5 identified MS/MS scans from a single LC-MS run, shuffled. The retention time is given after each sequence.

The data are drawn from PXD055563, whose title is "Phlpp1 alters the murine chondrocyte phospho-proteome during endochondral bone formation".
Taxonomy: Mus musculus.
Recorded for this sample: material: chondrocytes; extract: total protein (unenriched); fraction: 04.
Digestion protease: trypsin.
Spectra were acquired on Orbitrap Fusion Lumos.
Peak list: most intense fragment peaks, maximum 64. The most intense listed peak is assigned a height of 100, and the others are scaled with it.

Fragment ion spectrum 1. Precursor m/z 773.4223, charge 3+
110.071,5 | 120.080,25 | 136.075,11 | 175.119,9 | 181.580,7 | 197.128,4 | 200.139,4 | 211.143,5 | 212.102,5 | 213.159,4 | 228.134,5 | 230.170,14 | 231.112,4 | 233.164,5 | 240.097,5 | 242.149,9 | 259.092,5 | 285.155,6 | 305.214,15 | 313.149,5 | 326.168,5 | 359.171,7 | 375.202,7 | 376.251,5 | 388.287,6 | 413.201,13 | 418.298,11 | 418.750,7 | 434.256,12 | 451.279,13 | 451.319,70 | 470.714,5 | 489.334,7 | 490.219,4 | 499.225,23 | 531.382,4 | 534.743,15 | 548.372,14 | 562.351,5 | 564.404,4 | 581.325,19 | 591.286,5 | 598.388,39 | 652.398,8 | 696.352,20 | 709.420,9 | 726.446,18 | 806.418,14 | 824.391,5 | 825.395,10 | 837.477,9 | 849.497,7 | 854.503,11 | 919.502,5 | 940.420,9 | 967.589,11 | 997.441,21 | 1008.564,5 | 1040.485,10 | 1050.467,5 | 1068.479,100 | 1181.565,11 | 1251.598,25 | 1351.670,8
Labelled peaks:
* 451.319 = y1 +K(+304.21)
* 598.388 = y2 +F
* 726.446 = y3 +Q
* 854.503 = y4 +Q
* 967.589 = y5 +L
* 434.256 = b1 +(+304.21)-E
* 581.325 = b2 +F
* 696.352 = b3 +N(+0.98)
* 825.395 = b4 +E
* 940.420 = b5 +D
* 997.441 = b6 +G
* 1068.479 = b7 +A
* 1181.565 = b8 +L
* 1351.670 = b10 +AV
* 709.420 = y3-NH3
* 837.477 = y4-NH3
* 1050.467 = b7-H2O
* 1040.485 = a7
* 213.159 = internal VL
* 242.149 = internal LQ
* 120.080 = immonium F
* 305.214 = cleaved tag
Proposed sequence: (+304.21)-EFN(+0.98)EDGALAVLQQFK(+304.21), probability 99%
Elution time: 120.9 minutes

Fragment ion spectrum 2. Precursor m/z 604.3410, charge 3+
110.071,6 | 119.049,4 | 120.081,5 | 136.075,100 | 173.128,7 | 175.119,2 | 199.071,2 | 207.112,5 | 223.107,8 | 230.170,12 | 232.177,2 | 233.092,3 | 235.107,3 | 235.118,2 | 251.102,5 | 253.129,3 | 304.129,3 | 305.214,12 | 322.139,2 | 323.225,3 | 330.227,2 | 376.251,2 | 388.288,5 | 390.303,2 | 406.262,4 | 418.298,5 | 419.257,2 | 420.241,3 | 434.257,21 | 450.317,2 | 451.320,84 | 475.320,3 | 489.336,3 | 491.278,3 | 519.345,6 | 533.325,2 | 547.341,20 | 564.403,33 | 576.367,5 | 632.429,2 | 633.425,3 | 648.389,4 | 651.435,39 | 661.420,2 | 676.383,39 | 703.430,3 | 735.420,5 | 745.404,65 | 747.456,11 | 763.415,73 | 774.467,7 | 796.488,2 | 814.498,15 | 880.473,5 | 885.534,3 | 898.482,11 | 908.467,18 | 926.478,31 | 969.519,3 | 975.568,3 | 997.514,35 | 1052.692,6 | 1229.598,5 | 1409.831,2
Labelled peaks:
* 451.320 = y1 +K(+304.21)
* 564.403 = y2 +L
* 651.435 = y3 +S
* 814.498 = y4 +Y
* 885.534 = y5 +A
* 434.257 = b1 +(+304.21)-E
* 547.341 = b2 +L
* 676.383 = b3 +E
* 763.415 = b4 +S
* 926.478 = b5 +Y
* 997.514 = b6 +A
* 633.425 = y3-H2O
* 796.488 = y4-H2O
* 745.404 = b4-H2O
* 908.467 = b5-H2O
* 1229.598 = b8-H2O
* 406.262 = a1
* 519.345 = a2
* 648.389 = a3
* 735.420 = a4
* 898.482 = a5
* 969.519 = a6
* 207.112 = internal YA-CO
* 223.107 = internal SY-CO
* 233.092 = internal SY-H2O
* 235.107 = internal YA
* 251.102 = internal SY
* 304.129 = internal SYA-H2O
* 322.139 = internal SYA
* 136.075 = immonium Y
* 305.214 = cleaved tag
Proposed sequence: (+304.21)-ELESYAYSLK(+304.21), probability 99%
Elution time: 90.8 minutes

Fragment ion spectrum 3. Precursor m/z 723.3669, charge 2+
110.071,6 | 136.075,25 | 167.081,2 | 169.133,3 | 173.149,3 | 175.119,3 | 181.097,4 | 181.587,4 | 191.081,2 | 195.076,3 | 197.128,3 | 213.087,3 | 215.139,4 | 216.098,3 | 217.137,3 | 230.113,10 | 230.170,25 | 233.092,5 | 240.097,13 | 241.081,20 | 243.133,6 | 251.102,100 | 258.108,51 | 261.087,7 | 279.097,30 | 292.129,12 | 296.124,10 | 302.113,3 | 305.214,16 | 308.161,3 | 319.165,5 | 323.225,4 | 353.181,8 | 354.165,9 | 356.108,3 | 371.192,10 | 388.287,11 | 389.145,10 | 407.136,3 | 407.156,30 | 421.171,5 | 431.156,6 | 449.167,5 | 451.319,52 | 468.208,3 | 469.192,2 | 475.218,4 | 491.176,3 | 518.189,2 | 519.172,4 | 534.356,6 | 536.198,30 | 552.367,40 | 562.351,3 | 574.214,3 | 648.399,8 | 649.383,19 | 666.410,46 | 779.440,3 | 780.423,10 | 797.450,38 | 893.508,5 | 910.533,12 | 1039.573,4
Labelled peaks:
* 451.319 = y1 +K(+304.21)
* 552.367 = y2 +T
* 666.410 = y3 +N
* 797.450 = y4 +M
* 910.533 = y5 +L
* 1039.573 = y6 +E
* 279.097 = b2 +DY
* 407.156 = b3 +Q
* 536.198 = b4 +E
* 534.356 = y2-H2O
* 648.399 = y3-H2O
* 649.383 = y3-NH3
* 779.440 = y4-H2O
* 780.423 = y4-NH3
* 893.508 = y5-NH3
* 261.087 = b2-H2O
* 389.145 = b3-H2O
* 518.189 = b4-H2O
* 519.172 = b4-NH3
* 251.102 = a2
* 215.139 = internal EL-CO
* 216.098 = internal NT
* 230.113 = internal QE-CO
* 240.097 = internal QE-H2O
* 243.133 = internal EL
* 258.108 = internal QE
* 292.129 = internal YQ
* 353.181 = internal QEL-H2O
* 371.192 = internal QEL
* 421.171 = internal YQE
* 136.075 = immonium Y
* 305.214 = cleaved tag
Proposed sequence: DYQELMNTK(+304.21), probability 99%
Elution time: 66.8 minutes

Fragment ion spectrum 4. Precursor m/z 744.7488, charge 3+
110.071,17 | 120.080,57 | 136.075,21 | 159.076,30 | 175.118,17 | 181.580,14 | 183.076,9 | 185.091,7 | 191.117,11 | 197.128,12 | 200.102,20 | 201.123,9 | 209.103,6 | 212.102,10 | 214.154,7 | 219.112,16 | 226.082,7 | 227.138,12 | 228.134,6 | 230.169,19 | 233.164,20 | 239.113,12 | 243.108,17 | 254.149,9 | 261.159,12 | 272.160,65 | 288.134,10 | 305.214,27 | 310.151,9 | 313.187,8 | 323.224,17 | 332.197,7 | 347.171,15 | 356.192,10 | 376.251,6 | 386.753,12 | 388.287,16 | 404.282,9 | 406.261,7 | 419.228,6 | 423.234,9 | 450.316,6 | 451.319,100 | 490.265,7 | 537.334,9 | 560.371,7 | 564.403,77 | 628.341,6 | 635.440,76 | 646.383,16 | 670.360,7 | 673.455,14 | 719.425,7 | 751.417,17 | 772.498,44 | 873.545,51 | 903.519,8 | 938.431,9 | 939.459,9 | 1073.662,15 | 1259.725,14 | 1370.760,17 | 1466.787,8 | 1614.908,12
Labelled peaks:
* 451.319 = y1 +K(+304.21)
* 564.403 = y2 +L
* 635.440 = y3 +A
* 772.498 = y4 +H
* 386.753 = y4^2
* 873.545 = y5 +T
* 1073.662 = y7 +SI
* 537.334 = y7^2
* 1259.725 = y9 +GE
* 751.417 = y11^2 +NQ
* 1614.908 = y12 +I
* 159.076 = b2 +SA
* 272.160 = b3 +L
* 419.228 = b4 +F
* 490.265 = b5 +A
* 1370.760 = y10-NH3
* 254.149 = b3-H2O
* 191.117 = internal FA-CO
* 200.102 = internal AQ
* 201.123 = internal SI
* 209.103 = internal HA
* 219.112 = internal FA
* 228.134 = internal IN
* 233.164 = internal LF-CO
* 239.113 = internal TH
* 243.108 = internal NQ
* 261.159 = internal LF
* 310.151 = internal THA
* 313.187 = internal AQI
* 332.197 = internal ALF
* 347.171 = internal FAQ
* 356.192 = internal QIN
* 423.234 = internal ITHA
* 110.071 = immonium H
* 120.080 = immonium F
* 305.214 = cleaved tag
Proposed sequence: SALFAQINQGESITHALK(+304.21), probability 99%
Elution time: 89.9 minutes

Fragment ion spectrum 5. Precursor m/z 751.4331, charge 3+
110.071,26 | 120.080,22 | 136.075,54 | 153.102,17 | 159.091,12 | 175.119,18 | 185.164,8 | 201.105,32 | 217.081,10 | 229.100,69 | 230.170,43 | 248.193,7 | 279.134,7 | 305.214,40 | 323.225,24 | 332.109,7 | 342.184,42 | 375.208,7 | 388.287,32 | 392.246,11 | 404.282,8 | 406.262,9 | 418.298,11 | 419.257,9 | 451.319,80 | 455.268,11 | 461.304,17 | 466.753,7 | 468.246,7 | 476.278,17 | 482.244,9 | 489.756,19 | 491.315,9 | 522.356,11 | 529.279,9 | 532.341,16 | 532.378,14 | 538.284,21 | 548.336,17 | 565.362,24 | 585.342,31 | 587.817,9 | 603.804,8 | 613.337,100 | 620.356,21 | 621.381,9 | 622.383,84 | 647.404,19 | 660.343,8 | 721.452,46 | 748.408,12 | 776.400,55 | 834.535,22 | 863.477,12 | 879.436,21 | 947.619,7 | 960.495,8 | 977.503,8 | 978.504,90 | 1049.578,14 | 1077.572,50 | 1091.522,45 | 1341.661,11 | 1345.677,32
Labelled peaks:
* 451.319 = y1 +K(+304.21)
* 565.362 = y2 +N
* 622.383 = y3 +G
* 721.452 = y4 +V
* 834.535 = y5 +L
* 947.619 = y6 +I
* 532.378 = b2 +VK(+304.21)
* 647.404 = b3 +D
* 863.477 = b5 +TD
* 978.504 = b6 +D
* 489.756 = b6^2
* 1077.572 = b7 +V
* 587.817 = b8^2 +P
* 548.336 = y2-NH3
* 960.495 = b6-H2O
* 1049.578 = a7
* 332.109 = internal DTD
* 342.184 = internal PMI
* 455.268 = internal PMIL
* 305.214 = cleaved tag
Proposed sequence: VK(+304.21)DTDDVPMILVGNK(+304.21), probability 99%
Elution time: 88.8 minutes